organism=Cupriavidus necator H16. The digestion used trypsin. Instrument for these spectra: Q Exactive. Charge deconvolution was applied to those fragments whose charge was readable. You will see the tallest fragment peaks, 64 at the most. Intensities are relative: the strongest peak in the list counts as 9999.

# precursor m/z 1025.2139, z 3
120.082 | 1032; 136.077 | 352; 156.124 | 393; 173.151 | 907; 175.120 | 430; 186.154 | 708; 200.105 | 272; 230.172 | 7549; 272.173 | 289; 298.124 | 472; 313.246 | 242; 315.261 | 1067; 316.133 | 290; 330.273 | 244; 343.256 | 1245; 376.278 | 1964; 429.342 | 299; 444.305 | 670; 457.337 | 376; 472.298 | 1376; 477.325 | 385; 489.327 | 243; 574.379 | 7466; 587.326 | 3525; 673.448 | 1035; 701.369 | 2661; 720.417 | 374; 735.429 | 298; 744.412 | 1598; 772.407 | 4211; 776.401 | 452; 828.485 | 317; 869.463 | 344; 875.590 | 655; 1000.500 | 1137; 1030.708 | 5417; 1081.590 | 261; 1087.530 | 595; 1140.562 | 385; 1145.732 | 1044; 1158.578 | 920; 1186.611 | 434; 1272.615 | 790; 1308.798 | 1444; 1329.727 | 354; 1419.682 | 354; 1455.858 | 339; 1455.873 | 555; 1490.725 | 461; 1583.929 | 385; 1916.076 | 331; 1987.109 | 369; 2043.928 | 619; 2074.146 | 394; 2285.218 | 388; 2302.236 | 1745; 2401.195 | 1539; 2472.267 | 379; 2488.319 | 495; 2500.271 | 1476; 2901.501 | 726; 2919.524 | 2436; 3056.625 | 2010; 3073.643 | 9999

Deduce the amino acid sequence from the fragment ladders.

The precursor ion (m/z 1025.2139, charge 3+) has a neutral mass of 3072.620 Da.

y series, C-terminal residue first, counted from water plus a proton (19.018):
y1 376.278: +357.260 = K(+229.16)
y2 477.325: +101.047 = T
y3 574.379: +97.054 = P
y4 673.448: +99.069 = V
y5 1030.708: +357.260 = K(+229.16)
y6 1145.732: +115.024 = D
y7 1308.798: +163.066 = Y
y8 1455.858: +147.060 = F
y9 1583.929: +128.071 = Q
y 1916.076: +332.147 = a gap (residues unknown)
y 1987.109: +71.033 = A
y 2074.146: +87.037 = S
y 2302.236: +228.090 = maybe M + P, or N + N; order not shown
What is left from the last y ion to MH+: 771.39 = a gap (residues unknown)

b ladder as read from the N-terminus, with a proton (1.007) as the base:
b1 343.256: +342.249 = L/I with the terminal +229.16
b2 472.298: +129.042 = E
b3 587.326: +115.028 = D
b4 701.369: +114.043 = N
b5 772.407: +71.038 = A
b6 869.463: +97.056 = P
b7 1000.500: +131.037 = M
b8 1087.530: +87.030 = S
b9 1158.578: +71.048 = A
b 1272.615: +114.037 = a mass that would fit N, or G + G
b 1419.682: +147.067 = F
b 1490.725: +71.043 = A
b 2043.928: +553.203 = a gap (residues unknown)
b 2401.195: +357.267 = K(+229.16)
b 2500.271: +99.076 = V
MH+ less water exceeds the last b ion by 555.35, corresponding to a gap (residues unknown)

Together the steps give [+229.1629]-LEDNAPMSA[114.037 Da]FAQFYDK[+229.1629]VPTK[+229.1629], with each open stretch written as its mass. Any L could be I.

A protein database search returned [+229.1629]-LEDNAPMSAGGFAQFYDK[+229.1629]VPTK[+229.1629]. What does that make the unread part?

- GG: calculated 114.043, observed 114.037
Calculated mass 3072.620 Da; observed 3072.620 Da.

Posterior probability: 99%
Peaks accounted for:
3073.643 parent
230.172 intact tag
574.379 y3
1030.708 y5
772.407 b5
587.326 b3
701.369 b4
376.278 y1
2302.236 y17
744.412 a5
2401.195 b18
2500.271 b19
1308.798 y7
472.298 b2
343.256 b1
1000.500 b7
315.261 a1
1145.732 y6
673.448 y4
120.082 imm(F)
1158.578 b9
1272.615 b11
444.305 a2
2043.928 b17
1087.530 b8
298.124 internal PMS-H2O
1490.725 b13
2074.146 y15
2285.218 y17-NH3
477.325 y2
1140.562 b9-H2O
1583.929 y9
2472.267 a19
457.337 internal K[+229.1629]V
1987.109 y14
1419.682 b12
136.077 imm(Y)
869.463 b6
1455.858 y8
1916.076 y13
429.342 internal K[+229.1629]V-CO
735.429 internal YDK[+229.1629]V
316.133 internal PMS
200.105 internal AQ